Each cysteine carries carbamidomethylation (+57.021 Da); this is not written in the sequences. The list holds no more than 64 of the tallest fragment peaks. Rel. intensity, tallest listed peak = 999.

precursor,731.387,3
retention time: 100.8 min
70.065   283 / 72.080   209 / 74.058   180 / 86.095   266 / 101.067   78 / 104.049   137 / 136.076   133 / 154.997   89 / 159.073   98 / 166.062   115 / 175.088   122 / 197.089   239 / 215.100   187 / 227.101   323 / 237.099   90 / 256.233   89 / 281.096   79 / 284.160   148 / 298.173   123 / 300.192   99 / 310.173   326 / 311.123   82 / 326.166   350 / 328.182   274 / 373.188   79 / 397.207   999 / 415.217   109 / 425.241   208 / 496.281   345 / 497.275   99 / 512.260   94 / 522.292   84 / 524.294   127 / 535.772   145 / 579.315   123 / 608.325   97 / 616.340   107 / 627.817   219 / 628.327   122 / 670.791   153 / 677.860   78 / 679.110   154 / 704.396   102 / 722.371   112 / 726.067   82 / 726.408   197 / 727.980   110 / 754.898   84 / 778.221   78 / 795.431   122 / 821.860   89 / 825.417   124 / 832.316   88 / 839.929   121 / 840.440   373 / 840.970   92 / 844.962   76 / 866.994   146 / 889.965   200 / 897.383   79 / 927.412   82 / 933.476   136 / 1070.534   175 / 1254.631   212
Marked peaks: 616.340 y5, 1070.534 y9, 535.772 y9++, 1254.631 y11, 627.817 y11++, 839.929 y15++, 215.100 b2, 328.182 b3, 415.217 b4, 197.089 b2-H2O, 310.173 b3-H2O, 397.207 b4-H2O, 496.281 b5-H2O, 722.371 b7-H2O, 300.192 a3, 227.101 int. PE, 284.160 int. SVP, 298.173 int. SPL, 326.166 int. VPE, 522.292 int. PEVVP, 70.065 imm P, 72.080 imm V, 74.058 imm T, 86.095 imm L/I
ID: [+42.0106]-ATLSVPEVVPSPLEDAEQLR
Assignment confidence: 0.90
Not ruled out: n/a
Chemical formula: C96H158N24O34 | Intensity explained: 54% | Cleavages seen: 7 of 19 | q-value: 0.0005 | Neutral mass: 2191.139 Da | Order not fixed by the main ion series: A1-T2, P6-V9, P10-S11, P12-D15, A16-R20

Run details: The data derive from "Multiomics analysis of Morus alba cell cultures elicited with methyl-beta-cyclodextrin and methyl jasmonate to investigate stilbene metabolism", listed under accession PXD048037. The sample under study is from Morus alba. Recorded for this sample: material: suspension culture cells; extract: total protein, phenol extraction, tryptic digest. Peptides were generated by digestion with trypsin. Fragment spectra were generated by CID and measured on 6550 iFunnel Q-TOF LC/MS.